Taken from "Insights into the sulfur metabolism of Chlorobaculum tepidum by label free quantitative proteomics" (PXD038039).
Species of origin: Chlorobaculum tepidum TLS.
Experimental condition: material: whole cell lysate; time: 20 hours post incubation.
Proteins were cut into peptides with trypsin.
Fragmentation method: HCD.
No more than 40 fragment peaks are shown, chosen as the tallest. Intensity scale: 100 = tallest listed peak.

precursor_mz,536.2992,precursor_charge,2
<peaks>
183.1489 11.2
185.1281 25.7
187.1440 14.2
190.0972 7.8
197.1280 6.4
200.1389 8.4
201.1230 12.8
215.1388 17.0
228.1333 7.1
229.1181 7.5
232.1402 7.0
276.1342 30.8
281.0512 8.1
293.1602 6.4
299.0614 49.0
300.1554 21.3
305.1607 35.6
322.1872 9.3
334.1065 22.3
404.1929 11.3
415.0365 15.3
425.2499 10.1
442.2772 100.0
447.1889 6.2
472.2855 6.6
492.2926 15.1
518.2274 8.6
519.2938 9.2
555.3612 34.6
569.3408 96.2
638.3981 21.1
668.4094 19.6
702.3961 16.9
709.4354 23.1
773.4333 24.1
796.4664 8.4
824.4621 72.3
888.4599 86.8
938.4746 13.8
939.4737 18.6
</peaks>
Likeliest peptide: AGFQVPPSLR - probable, 90%
Modified residues: none
Monoisotopic mass: 1070.5873 Da
Explained intensity: 19%
Cleavages seen: 4 of 9
Observed mass: 1070.584 Da
Peak assignments:
<peaks>
183.1489 11.2 "?"
185.1281 25.7 "?"
187.1440 14.2 "?"
190.0972 7.8 "?"
197.1280 6.4 "?"
200.1389 8.4 "?"
201.1230 12.8 "?"
215.1388 17.0 "?"
228.1333 7.1 "?"
229.1181 7.5 "?"
232.1402 7.0 "?"
276.1342 30.8 "b3"
281.0512 8.1 "?"
293.1602 6.4 "?"
299.0614 49.0 "?"
300.1554 21.3 "?"
305.1607 35.6 "?"
322.1872 9.3 "?"
334.1065 22.3 "?"
404.1929 11.3 "b4"
415.0365 15.3 "?"
425.2499 10.1 "?"
442.2772 100.0 "?"
447.1889 6.2 "?"
472.2855 6.6 "y4"
492.2926 15.1 "?"
518.2274 8.6 "?"
519.2938 9.2 "?"
555.3612 34.6 "?"
569.3408 96.2 "y5"
638.3981 21.1 "?"
668.4094 19.6 "y6"
702.3961 16.9 "?"
709.4354 23.1 "?"
773.4333 24.1 "?"
796.4664 8.4 "y7"
824.4621 72.3 "?"
888.4599 86.8 "?"
938.4746 13.8 "?"
939.4737 18.6 "?"
</peaks>
Likely also present: AIDAM(+15.99)IPIGR [z=2] - b2 = 185.1281; y2 = 232.1402; b3 = 300.1554; y4 = 442.2772; b5 = 518.2274; y5 = 555.3612; y6 = 702.3961; y7 = 773.4333; y8 = 888.4599